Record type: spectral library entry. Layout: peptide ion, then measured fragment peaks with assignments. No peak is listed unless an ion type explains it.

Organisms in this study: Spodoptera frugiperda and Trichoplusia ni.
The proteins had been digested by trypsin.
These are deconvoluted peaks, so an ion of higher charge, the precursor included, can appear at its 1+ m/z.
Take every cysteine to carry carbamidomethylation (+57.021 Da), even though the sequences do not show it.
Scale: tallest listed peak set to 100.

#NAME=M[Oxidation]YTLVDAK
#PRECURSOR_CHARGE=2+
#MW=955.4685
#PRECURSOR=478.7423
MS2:
- 129.103 = 40 = y1-H2O+
- 130.086 = 9 = y1-NH3+
- 136.076 = 9 = immonium Y
- 147.113 = 30 = y1+
- 200.139 = 9 = y2-H2O+
- 215.140 = 5 = internal-TL
- 218.150 = 100 = y2+
- 247.108 = 16 = b2-CH4SO+
- 283.110 = 45 = a2+
- 311.107 = 20 = b2+
- 315.168 = 5 = y3-H2O+
- 333.178 = 26 = y3+
- 348.156 = 4 = b3-CH4SO+
- 412.153 = 6 = b3+
- 432.247 = 29 = y4+
- 446.744 = 35 = p-CH4SO++
- 545.328 = 16 = y5+
- 646.381 = 56 = y6+
- 675.338 = 13 = b6-CH4SO+
- 809.432 = 8 = y7+
Match probability: 99%

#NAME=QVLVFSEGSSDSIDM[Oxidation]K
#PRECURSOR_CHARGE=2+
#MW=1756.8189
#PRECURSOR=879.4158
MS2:
- 120.080 = 12 = immonium F
- 147.114 = 15 = y1+
- 200.139 = 96 = a2+
- 210.124 = 18 = b2-H2O+
- 213.159 = 13 = internal-VL
- 228.134 = 92 = b2+
- 294.149 = 46 = y2+
- 323.209 = 35 = b3-H2O+
- 324.190 = 19 = b3-NH3+
- 341.219 = 94 = b3+
- 409.173 = 35 = y3+
- 423.263 = 12 = b4-NH3+
- 440.286 = 13 = b4+
- 545.297 = 19 = y5-CH4SO+
- 609.294 = 16 = y5+
- 955.415 = 18 = y9+
- 1084.449 = 12 = y10+
- 1107.481 = 39 = y11-CH4SO+
- 1171.473 = 62 = y11+
- 1254.546 = 100 = y12-CH4SO+
- 1318.542 = 73 = y12+
- 1353.614 = 19 = y13-CH4SO+
- 1446.687 = 14 = b14-H2O+
- 1530.697 = 17 = y14+
Match probability: 99%